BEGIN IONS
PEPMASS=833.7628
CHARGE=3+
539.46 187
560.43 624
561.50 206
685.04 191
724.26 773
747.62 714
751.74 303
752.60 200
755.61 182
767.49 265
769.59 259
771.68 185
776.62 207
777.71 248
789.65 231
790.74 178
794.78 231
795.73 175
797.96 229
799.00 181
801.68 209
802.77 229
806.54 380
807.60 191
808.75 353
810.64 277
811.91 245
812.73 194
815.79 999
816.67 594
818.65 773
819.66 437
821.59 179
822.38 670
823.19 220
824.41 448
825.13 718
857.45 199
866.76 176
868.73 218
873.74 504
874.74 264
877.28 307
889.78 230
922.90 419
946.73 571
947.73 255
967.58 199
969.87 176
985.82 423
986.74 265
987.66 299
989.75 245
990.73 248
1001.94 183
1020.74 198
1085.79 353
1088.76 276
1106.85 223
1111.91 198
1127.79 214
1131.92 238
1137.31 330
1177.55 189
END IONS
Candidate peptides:
#1 EKLDAVLDLENQGQGAASQSNALK (confidence 90%)
Modified residues: none; Molecular formula: C104H175N31O40; Calculated mass: 2498.2613 Da; Share of listed intensity explained: 26%; Backbone bonds with an ion: 8 of 23; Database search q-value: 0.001
Fragment annotation: 818.65 = y8+; 747.62 = y7+; 946.73 = y10+; 819.66 = y8+ M+1; 922.90 = y18++; 808.75 = y16++; 877.28 = b17++; 769.59 = b7+; 947.73 = y10+ M+1; 777.71 = b14++; 1131.92 = y12+; 889.78 = y9+; 685.04 = b12++; 539.46 = b5-H2O+

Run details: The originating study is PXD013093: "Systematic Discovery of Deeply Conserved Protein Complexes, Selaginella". The sample derives from Selaginella moellendorffii. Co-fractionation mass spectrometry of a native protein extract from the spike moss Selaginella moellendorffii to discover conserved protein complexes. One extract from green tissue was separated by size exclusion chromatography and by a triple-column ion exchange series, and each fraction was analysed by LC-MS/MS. Experimental condition: run type: fraction series; material: green tissue; extract: native protein extract, size exclusion chromatography; fraction: SEC fraction 04. Proteolytic enzyme: trypsin. The data come from Orbitrap Fusion Lumos. Fragment tolerance: 0.5 m/z.